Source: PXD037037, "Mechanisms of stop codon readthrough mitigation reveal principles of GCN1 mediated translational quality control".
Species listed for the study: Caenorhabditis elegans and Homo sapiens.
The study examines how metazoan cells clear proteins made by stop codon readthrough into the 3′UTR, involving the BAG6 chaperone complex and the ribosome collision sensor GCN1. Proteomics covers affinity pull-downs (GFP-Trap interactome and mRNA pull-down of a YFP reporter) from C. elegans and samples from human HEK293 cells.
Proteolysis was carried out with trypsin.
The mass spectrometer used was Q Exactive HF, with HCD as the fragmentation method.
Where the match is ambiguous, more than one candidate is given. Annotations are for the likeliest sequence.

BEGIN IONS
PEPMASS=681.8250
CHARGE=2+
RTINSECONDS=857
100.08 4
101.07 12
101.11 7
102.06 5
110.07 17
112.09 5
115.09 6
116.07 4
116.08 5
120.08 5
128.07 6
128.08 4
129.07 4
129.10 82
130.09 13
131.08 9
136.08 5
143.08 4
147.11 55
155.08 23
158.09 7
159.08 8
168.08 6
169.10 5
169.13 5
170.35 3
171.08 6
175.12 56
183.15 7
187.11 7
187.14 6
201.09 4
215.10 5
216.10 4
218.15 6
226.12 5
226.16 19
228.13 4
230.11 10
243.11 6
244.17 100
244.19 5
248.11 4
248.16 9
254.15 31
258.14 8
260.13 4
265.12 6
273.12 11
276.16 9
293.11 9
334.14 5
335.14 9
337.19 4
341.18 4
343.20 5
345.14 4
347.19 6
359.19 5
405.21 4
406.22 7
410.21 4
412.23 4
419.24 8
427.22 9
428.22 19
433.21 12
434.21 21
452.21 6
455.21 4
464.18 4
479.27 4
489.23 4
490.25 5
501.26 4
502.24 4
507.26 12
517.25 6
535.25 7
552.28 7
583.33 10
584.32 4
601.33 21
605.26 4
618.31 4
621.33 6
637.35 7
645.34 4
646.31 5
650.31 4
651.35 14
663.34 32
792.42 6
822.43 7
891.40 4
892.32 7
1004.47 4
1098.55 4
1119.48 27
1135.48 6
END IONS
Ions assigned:
| m/z | ion |
|---|---|
| 147.11 | y(1) +K |
| 244.17 | y(2) +P |
| 359.19 | y(3) +D |
| 501.26 | y(5) +AA |
| 891.40 | y(9) |
| 1135.48 | y(11) +DE |
| 343.20 | b(3) +KVD |
| 646.31 | b(6) +ESS |
| 1004.47 | b(10) |
| 1119.48 | b(11) +D |
| 129.10 | y(1)-H2O |
| 130.09 | y(1)-NH3 |
| 226.16 | y(2)-H2O |
| 341.18 | y(3)-H2O |
| 412.23 | y(4)-H2O |
| 455.21 | b(4)-NH3 |
| 101.11 | a(1) |
| 618.31 | a(6) |
| 102.06 | immonium E |
Candidates, best first: {"KVDESSSEAADPK": "99%"}
Elemental formula: C55H91N15O25
Calculated mass: 1361.6311 Da
Precursor error: +3.2 ppm
Bond coverage: 8 of 12
Taxon: Caenorhabditis elegans
Neutral mass: 1361.635 Da
Order not shown by the fragments: K1-V2, S7-E8